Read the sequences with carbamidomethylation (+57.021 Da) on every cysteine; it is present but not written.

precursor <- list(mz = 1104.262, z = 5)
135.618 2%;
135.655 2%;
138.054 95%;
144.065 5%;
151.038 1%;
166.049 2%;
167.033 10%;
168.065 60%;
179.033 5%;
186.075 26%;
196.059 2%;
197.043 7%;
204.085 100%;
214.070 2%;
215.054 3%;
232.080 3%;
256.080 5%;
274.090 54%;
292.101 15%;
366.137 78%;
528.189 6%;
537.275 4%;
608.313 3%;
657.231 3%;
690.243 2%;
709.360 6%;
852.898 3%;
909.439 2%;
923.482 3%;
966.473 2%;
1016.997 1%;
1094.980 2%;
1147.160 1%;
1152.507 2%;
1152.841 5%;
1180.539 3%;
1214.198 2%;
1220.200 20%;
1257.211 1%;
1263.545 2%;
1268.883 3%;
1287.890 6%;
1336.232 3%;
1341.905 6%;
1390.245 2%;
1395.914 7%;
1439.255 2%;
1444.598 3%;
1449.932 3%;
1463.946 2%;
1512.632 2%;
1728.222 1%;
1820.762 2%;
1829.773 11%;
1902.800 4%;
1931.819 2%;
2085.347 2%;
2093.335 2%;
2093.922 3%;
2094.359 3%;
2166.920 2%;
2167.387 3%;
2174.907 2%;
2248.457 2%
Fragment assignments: no assignments
Assignment: unknown
Measured neutral mass: 5516.274 Da

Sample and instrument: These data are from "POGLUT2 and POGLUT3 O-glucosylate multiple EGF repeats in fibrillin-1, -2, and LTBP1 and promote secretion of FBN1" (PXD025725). The sample is from Homo sapiens. Sample details: strain: HEK293T; material: recombinant protein purified from conditioned medium; genotype: wild type; protein: LTBP1. The peptides result from digestion with trypsin. Measured on Q Exactive (HCD).